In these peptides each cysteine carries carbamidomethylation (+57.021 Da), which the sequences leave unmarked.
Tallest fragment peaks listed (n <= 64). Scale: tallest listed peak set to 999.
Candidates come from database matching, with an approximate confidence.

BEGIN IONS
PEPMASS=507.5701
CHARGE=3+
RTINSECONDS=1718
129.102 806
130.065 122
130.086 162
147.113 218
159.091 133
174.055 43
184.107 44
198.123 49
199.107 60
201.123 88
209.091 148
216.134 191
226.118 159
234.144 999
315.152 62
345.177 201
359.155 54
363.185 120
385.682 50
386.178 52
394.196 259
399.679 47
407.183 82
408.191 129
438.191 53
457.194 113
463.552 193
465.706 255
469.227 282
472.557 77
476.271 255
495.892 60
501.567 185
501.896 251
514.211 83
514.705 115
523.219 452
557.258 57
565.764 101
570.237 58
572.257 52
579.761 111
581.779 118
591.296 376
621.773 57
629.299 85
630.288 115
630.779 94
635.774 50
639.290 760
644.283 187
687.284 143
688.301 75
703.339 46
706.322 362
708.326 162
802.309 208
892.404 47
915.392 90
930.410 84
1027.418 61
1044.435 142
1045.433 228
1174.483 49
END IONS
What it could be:
- DKDRNWDDIESK, secure
Mods: none | Chemical formula: C63H97N19O25 | Calculated monoisotopic mass: 1519.6903 Da | Precursor mass error: -1.2 ppm | Explained intensity: 77%
Labelled peaks:
- 147.113: y1
- 234.144: y2
- 363.185: y3
- 476.271: y4
- 591.296: y5
- 706.322: y6
- 892.404: y7
- 581.779: y9++
- 639.290: y10++
- 703.339: y11++
- 469.227: y11+++
- 359.155: b3
- 629.299: b5
- 315.152: b5++
- 408.191: b6++
- 930.410: b7
- 465.706: b7++
- 1045.433: b8
- 523.219: b8++
- 579.761: b9++
- 644.283: b10++
- 129.102: y1-H2O
- 130.086: y1-NH3
- 345.177: y3-H2O
- 438.191: y7-NH3++
- 630.288: y10-H2O++
- 630.779: y10-NH3++
- 226.118: b2-H2O
- 399.679: b6-NH3++
- 457.194: b7-NH3++
- 1027.418: b8-H2O
- 514.211: b8-H2O++
- 514.705: b8-NH3++
- 635.774: b10-NH3++
- 216.134: a2
- 501.567: prec-H2O+++
- 501.896: prec-NH3+++
- 386.178: int(DRN)
- 572.257: int(DRNW)
- 159.091: W immonium

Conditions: Taxon: Homo sapiens. Cleavage enzyme: trypsin. The technique used to fragment the peptides was HCD.